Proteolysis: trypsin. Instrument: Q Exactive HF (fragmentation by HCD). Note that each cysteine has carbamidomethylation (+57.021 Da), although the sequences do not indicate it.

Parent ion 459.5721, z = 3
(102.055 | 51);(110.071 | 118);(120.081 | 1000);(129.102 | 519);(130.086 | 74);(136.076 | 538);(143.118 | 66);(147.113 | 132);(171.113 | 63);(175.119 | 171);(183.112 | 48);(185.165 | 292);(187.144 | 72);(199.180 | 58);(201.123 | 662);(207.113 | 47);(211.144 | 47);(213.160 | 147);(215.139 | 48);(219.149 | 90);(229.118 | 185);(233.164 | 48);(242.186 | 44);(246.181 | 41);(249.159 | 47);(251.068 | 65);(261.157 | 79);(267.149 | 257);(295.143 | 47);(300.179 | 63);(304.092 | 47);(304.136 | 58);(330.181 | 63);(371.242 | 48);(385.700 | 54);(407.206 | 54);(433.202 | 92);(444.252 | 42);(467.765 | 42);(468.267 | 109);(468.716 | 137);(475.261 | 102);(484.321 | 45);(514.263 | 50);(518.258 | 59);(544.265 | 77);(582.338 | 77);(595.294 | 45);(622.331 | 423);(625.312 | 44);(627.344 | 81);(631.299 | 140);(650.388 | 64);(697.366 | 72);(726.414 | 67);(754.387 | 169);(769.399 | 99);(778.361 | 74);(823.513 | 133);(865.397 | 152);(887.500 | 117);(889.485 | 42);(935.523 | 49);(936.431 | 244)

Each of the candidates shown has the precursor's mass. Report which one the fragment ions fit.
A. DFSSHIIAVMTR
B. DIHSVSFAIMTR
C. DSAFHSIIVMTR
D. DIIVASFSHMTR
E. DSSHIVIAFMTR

The answer is D, DIIVASFSHMTR.

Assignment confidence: almost certain
Interpreted peaks: 175.119 y1; 407.206 y3; 544.265 y4; 631.299 y5; 778.361 y6; 865.397 y7; 433.202 y7 2+; 936.431 y8; 468.716 y8 2+; 518.258 y9 2+; 229.118 b2; 622.331 y11-H2O 2+; 201.123 a2; 143.118 int(VA-CO); 171.113 int(VA); 185.165 int(IV-CO); 213.160 int(IV); 110.071 Imm-H; 120.081 Imm-F